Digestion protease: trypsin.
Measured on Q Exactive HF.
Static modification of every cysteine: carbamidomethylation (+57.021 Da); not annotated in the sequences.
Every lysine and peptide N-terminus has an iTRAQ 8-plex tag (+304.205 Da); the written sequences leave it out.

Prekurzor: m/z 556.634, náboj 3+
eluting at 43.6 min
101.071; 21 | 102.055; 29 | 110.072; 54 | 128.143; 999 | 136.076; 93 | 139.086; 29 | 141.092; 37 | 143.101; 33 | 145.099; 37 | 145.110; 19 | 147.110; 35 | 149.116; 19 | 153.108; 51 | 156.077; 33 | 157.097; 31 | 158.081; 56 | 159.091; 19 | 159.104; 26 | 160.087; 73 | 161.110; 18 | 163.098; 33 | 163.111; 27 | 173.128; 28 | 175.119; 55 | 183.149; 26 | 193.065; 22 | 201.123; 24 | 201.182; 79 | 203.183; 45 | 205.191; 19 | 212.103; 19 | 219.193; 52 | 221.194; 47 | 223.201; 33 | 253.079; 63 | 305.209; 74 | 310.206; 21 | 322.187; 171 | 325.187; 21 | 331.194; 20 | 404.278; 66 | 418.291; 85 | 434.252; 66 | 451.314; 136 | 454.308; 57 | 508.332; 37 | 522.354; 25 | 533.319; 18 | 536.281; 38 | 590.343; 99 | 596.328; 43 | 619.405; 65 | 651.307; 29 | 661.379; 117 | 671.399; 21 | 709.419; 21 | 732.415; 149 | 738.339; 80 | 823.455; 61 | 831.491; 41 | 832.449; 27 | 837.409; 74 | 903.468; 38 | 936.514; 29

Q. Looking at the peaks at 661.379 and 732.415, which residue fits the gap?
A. For a gap of 71.036, the match is alanine (A), with residue mass 71.037.

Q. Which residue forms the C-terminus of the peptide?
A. Arginine [R].

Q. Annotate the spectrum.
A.
m/z 175.12: y1
m/z 305.21: cleaved tag
m/z 322.19: y2
m/z 404.28: b1
m/z 536.28: y4
m/z 590.34: b3
m/z 651.31: y5
m/z 661.38: b4
m/z 732.42: b5
m/z 738.34: y6
m/z 831.49: b6
m/z 837.41: y7

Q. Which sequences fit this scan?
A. VADAAVVSDVDFR
P(correct): 99%

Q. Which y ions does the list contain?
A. y1, y2, y4, y5, y6 and y7.

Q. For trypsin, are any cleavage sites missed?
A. None present.

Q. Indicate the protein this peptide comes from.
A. Pacifastin heavy chain (C7M84_006786, A0A423TE04), residues 226 to 238.

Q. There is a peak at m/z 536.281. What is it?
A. The ion at m/z 536.281 is y4, corresponding to the last 4 residues (VDFR), charge 1+.